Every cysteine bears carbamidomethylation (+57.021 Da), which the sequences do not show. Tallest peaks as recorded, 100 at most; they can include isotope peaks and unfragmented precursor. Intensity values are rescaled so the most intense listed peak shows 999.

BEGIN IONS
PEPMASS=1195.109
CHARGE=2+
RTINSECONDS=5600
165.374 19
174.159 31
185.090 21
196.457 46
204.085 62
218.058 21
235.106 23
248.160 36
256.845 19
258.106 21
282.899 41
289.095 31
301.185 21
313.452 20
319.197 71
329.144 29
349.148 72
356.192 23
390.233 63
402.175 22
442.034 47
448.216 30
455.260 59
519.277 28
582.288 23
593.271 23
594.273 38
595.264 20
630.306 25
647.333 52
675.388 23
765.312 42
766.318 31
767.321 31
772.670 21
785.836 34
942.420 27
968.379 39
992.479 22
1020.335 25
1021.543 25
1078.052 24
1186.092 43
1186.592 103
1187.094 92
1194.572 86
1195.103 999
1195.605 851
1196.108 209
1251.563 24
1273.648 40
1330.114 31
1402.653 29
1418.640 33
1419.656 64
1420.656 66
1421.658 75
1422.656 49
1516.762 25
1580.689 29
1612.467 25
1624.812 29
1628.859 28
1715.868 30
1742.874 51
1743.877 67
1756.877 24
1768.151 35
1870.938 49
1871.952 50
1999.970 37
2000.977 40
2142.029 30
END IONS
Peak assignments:
- 248.160: y2
- 319.197: y3
- 390.233: y4
- 519.277: y5
- 647.333: y6
- 1628.859: y14
- 1078.052: y19^2
- 235.106: b2
- 349.148: b3
- 448.216: b4
- 1402.653: b12
- 1742.874: b15
- 1870.938: b16
- 1999.970: b17
- 2142.029: b19
- 301.185: y3-18
- 630.306: y6-17
- 1186.092: precursor-18^2
- 1186.592: precursor-17^2
- 1195.103: precursor^2
- 329.144: internal QEA
- 356.192: internal NQL
- 1187.094: precursor-17^2 iso1
- 1195.605: precursor^2 iso1
- 1196.108: precursor^2 iso2
- 1743.877: b15 iso1
- 1871.952: b16 iso1
- 2000.977: b17 iso1
Putative peptide: YANVANQLNERENLLQEAATK, confident
Chemical formula: C101H165N31O36 | Theoretical neutral mass: 2388.2034 Da | Share of listed intensity explained: 67% | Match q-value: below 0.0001 | Source protein: Envoplakin a (evpla, A0A671YGU6) | Residues: 707-727 | Precursor neutral mass: 2388.203 Da | Order taken from the database: Y1-A2, A5-Q7, L8-E12, N13-L15, T20-K21

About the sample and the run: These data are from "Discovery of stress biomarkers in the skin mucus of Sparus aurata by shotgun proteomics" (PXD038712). The material is from Sparus aurata. Sample conditions: material: skin mucus; treatment: hypoxia. Digestion enzyme: trypsin. Analysis was carried out on Q Exactive.